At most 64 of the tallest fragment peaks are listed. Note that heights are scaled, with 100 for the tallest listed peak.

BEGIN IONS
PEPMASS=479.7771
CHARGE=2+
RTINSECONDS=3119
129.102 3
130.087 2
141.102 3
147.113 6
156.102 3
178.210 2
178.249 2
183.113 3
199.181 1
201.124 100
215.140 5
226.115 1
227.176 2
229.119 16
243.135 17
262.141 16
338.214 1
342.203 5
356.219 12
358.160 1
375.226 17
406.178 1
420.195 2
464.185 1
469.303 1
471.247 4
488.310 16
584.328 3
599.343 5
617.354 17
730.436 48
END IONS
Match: DILEILDK (99%)
PTMs: none
Chemical formula: C43H75N9O15
Theoretical neutral mass: 957.5383 Da
Precursor error: +1.4 ppm
Peak identities: a2 (201.12) | y6 (730.44) | LE internal (243.14) | y5 (617.35) | y3 (375.23) | y2 (262.14) | y4 (488.31) | b2 (229.12) | ILE internal (356.22) | y1 (147.11) | b3 (342.20) | LE-28 internal (215.14) | y5-18 (599.34) | b4 (471.25) | y1-18 (129.10) | b5 (584.33) | IL internal (227.18) | y1-17 (130.09) | ILEI internal (469.30) | IL-28 internal (199.18)

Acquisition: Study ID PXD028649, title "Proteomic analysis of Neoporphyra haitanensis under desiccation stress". Sample species: Pyropia haitanensis. Freeze-dried thalli lysed in SDT buffer, acetone-precipitated, trypsin-digested, desalted; peptides fractionated and analysed by nano-LC (Easy-nLC 1200, PepMap C18) MS/MS on an Orbitrap Fusion Lumos; label-free quantification. Recorded for this sample: material: thalli; treatment: desiccation to 5% relative water content. Proteolysis: trypsin. Setup: Orbitrap Fusion Lumos, HCD.